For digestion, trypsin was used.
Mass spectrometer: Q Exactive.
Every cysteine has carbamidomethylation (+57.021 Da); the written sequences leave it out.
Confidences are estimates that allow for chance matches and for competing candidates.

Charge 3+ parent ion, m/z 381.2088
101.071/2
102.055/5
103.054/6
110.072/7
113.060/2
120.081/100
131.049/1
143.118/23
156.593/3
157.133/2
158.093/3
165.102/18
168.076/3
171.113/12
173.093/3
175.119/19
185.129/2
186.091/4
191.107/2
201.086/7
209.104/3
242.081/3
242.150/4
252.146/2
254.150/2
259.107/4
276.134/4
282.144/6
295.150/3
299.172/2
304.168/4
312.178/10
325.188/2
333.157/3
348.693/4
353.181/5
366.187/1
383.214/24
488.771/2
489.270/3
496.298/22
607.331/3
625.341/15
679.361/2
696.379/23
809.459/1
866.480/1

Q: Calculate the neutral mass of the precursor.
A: Mass (neutral) 1140.605 Da, computed as (m/z − 1.00728) × 3.

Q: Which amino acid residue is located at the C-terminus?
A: Arginine (R).

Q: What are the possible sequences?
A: FQGLAELAHR
Confidence: very high

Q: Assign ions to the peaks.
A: 101.07 imm Q, 102.06 imm E, 110.07 imm H, 120.08 imm F, 143.12 internal GL-CO, 156.59 y2++, 157.13 internal LA-CO, 158.09 y1-NH3+, 171.11 internal GL, 173.09 internal AE-CO, 175.12 y1+, 185.13 internal LA, 201.09 internal AE, 209.10 internal AH, 242.15 internal GLA, 259.11 b2-NH3+, 276.13 b2+, 295.15 y2-NH3+, 299.17 internal QGL, 304.17 y5-H2O++, 312.18 y2+, 333.16 b3+, 348.69 y6++, 366.19 y3-NH3+, 383.21 y3+, 488.77 y9-H2O++, 496.30 y4+, 607.33 y5-H2O+, 625.34 y5+, 696.38 y6+, 809.46 y7+, 866.48 y8+

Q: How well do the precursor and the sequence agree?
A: The expected m/z is 381.2086, making the error +0.5 ppm.

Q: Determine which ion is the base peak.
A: It is imm F at m/z 120.081: the immonium ion of phenylalanine.